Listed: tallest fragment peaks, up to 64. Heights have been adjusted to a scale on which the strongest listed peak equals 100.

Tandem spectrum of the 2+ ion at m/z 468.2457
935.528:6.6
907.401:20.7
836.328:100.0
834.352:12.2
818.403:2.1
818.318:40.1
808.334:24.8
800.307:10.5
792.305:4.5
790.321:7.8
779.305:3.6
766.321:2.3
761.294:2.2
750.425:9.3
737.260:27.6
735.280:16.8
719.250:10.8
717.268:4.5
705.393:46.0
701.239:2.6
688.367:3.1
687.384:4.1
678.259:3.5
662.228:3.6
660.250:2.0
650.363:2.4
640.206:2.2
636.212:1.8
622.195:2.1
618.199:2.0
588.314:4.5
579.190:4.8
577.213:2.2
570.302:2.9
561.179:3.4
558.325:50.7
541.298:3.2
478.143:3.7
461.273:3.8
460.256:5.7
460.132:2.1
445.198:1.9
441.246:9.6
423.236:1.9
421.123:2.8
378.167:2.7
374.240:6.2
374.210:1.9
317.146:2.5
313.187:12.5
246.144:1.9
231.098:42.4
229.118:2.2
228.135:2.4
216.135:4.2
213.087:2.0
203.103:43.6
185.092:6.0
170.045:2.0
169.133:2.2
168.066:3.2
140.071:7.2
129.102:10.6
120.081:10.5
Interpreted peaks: 246.14 y2 +QV; 374.24 y3 +K; 461.27 y4 +S; 558.33 y5 +P; 705.39 y6 +F; 231.10 b2 +TE; 378.17 b3 +F; 818.40 b7; 228.14 y2-H2O; 229.12 y2-NH3; 541.30 y5-NH3; 687.38 y6-H2O; 688.37 y6-NH3; 213.09 b2-H2O; 203.10 a2; 313.19 int PSK; 441.25 int PSKQ; 460.26 int FPSK; 120.08 imm(F)
Ranked matches: {"TEFPSKQV": "secure"}
Mods: none | Error: +0.9 ppm | Intensity explained: 39% | Bonds covered: 6 of 7 | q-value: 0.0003 | From protein: Cell division cycle-associated protein 3 (CDCA3, Q99618) | Protein positions: 142-149 | Taxon: Homo sapiens | Measured neutral mass: 934.477 Da | Order not shown by the fragments: T1-E2

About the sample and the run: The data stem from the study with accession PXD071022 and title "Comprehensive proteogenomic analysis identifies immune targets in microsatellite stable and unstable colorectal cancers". The biological source of the sample is Homo sapiens. Conditions of this sample: material: primary tumor tissue (large intestine); clinical group: mucinous adenocarcinoma; extract: HLA class I peptides (W6/32 immunoprecipitation). The peptides were not produced by a protease digestion step. The measurements were made on Orbitrap Ascend.